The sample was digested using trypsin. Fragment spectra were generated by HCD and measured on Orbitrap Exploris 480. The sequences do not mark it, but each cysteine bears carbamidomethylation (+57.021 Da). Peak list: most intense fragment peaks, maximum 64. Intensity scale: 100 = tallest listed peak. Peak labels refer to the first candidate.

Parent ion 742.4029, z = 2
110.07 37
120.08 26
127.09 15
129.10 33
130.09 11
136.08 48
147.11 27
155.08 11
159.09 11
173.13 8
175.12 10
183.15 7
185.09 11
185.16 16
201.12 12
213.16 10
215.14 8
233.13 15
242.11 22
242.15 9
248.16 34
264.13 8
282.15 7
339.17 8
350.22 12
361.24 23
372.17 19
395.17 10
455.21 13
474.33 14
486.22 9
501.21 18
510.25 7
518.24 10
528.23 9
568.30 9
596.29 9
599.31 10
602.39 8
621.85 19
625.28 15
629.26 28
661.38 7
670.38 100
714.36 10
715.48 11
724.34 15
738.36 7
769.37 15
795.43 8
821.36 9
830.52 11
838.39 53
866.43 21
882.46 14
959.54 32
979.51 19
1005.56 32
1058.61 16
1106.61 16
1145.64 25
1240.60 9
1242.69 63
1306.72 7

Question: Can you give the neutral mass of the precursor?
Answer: 1482.791 Da, i.e. (m/z − 1.00728) × 2.

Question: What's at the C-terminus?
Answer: K (lysine).

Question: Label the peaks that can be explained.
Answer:
- y1+, 147.11
- y2+, 248.16
- y3+, 361.24
- y4+, 474.33
- y5+, 602.39
- y8+, 959.54
- y9+, 1058.61
- y10+, 1145.64
- y11+, 1242.69
- y11++, 621.85
- y12++, 670.38
- b3+, 242.11
- b4+, 339.17
- y1-H2O+, 129.10
- y1-NH3+, 130.09
- y12-H2O++, 661.38
- internal PPS-H2O, 264.13
- internal PPS, 282.15
- internal EDLQ, 486.22
- internal PPSVE, 510.25
- internal PSVED, 528.23
- internal PPSVED, 625.28

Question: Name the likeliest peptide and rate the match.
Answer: SGPPSVEDLQILTK
Confidence in the match: confident
Other contenders: none

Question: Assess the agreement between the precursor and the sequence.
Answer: The expected m/z is 742.4038, making the error -1.2 ppm.